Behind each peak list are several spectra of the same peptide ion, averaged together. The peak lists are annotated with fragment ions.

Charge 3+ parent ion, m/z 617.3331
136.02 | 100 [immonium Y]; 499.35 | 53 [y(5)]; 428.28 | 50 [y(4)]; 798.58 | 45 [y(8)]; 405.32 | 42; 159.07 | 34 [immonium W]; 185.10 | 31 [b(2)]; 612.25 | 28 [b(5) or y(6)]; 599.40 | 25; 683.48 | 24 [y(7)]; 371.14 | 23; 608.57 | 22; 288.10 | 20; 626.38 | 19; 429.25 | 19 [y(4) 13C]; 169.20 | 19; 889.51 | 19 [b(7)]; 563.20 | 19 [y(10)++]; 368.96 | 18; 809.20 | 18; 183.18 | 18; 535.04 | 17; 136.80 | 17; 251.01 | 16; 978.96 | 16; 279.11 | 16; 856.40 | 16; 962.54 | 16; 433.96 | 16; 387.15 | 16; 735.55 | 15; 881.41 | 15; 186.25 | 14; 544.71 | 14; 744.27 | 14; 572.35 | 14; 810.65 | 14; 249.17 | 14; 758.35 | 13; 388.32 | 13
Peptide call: LALWQNYYDALAPLAK
Probability correct: 99%
Modifications: none | Chemical formula: C89H132N20O23 | Intensity explained: 45% | Protein match: dTDP-4-amino-4,6-dideoxygalactose transaminase (wecE, P27833)

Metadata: Species: Escherichia coli. Fragmentation: HCD. Fragment tolerance: 0.5 m/z.